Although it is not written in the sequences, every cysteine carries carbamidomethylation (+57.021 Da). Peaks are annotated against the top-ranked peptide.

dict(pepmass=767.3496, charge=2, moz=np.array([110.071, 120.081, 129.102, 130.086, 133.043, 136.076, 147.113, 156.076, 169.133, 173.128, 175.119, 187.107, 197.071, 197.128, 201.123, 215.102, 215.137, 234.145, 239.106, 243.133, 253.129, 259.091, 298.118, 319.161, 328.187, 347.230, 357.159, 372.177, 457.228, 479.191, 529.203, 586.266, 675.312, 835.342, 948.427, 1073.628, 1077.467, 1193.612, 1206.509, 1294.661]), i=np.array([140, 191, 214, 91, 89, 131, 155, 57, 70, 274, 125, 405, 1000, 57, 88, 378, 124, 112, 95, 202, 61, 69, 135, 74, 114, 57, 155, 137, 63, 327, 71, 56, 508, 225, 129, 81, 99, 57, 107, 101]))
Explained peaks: 129.102 = y1-H2O, 130.086 = y1-NH3, 133.043 = immonium C(cam), 147.113 = y1, 169.133 = internal-PV-CO, 187.107 = a2, 197.128 = internal-PV, 215.102 = b2, 215.137 = internal-IE-CO, 243.133 = internal-IE, 259.091 = internal-EE, 319.161 = y3, 328.187 = b3, 357.159 = internal-CPV, 372.177 = internal-IEE, 457.228 = b4, 479.191 = y4, 529.203 = internal-PVCGD, 586.266 = b5, 675.312 = y6, 835.342 = y7, 948.427 = y8, 1077.467 = y9, 1206.509 = y10
Best match: DVIEELCPVCGDK (99%)
Mods: only the fixed ones
Molecular formula: C63H104N16O24S2
Error: -0.3 ppm
Intensity explained: 59%
Stretches of unproven order: D1-V2, P8-V9, G11-D12

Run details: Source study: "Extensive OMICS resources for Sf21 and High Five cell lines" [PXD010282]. Species listed for the study: Spodoptera frugiperda and Trichoplusia ni. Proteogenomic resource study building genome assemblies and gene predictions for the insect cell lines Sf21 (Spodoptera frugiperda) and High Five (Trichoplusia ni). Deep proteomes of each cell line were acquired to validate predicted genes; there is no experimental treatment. The sample: strain: Sf21; material: cells; extract: tryptic peptides, high pH reversed-phase prefractionated; method: MaxQuant Andromeda peak list, HCD FTMS. The enzyme used for digestion was trypsin. Fragment m/z values are singly charged equivalents where a charge could be assigned, and as recorded otherwise.